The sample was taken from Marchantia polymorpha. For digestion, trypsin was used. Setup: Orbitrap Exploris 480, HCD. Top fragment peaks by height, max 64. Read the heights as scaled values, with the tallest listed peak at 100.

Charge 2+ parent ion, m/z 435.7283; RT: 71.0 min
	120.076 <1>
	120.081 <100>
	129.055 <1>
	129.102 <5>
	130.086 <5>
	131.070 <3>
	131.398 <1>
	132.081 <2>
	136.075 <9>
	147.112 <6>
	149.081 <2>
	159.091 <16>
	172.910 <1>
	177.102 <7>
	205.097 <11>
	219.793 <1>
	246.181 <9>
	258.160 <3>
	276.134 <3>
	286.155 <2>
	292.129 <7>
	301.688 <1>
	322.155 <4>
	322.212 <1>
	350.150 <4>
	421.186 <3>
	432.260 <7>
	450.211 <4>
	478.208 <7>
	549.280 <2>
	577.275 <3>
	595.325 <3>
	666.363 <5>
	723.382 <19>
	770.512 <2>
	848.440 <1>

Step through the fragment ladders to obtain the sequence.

The precursor at m/z 435.7283, charge 2+, has a neutral mass of 869.442 Da.

y fragments, read from the C-terminus, starting with one water and one proton (19.018):
y1 147.112: +128.094 = K
y2 246.181: +99.069 = V
y3 432.260: +186.079 = W
y4 595.325: +163.065 = Y
y5 666.363: +71.038 = A
y6 723.382: +57.019 = G
Remainder from the last y ion to MH+: 147.07 = F

b-ion ladder, read starting at the N-terminus, from a single proton (1.007):
b2 205.097: +204.090 = a mass that would fit F + G
b3 276.134: +71.037 = A

matched_peptide = FGAYWVK; calculated_mass = 869.444 Da.

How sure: 99%
Annotation:
y1 147.112
y2 246.181
y3 432.260
y4 595.325
y5 666.363
y6 723.382
b2 205.097
b3 276.134
y1-H2O 129.102
y1-NH3 130.086
b4-H2O 421.186
a2 177.102
internal WV-CO 258.160
internal WV 286.155
internal GAY 292.129
internal YW-CO 322.155
internal YW 350.150
internal GAYW 478.208
immonium F 120.081
immonium Y 136.075
immonium W 159.091